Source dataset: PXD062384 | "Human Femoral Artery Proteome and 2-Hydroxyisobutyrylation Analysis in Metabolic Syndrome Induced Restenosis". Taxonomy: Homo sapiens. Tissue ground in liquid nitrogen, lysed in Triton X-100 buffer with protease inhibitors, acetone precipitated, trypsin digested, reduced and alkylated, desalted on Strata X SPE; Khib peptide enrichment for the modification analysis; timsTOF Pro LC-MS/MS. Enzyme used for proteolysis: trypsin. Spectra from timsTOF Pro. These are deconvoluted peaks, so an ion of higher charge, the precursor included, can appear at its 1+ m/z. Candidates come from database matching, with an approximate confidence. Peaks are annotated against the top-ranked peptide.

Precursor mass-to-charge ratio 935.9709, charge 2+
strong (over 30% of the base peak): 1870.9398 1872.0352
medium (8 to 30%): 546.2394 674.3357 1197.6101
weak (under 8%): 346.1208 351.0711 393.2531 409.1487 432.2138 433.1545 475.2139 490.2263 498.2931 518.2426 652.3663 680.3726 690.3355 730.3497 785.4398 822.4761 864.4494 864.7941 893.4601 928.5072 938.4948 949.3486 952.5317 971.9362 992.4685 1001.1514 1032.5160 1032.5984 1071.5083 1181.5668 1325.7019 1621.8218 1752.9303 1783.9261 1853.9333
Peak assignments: b3 at 433.15, a4 at 518.24, b4 at 546.24, b5 at 674.34, y6 at 730.35, y10 at 1197.61, y11 at 1325.70, prec at 1870.94
Likeliest peptide: C[+119.0041]PLLKPWALTFSYGR, 35%; or something else, 65%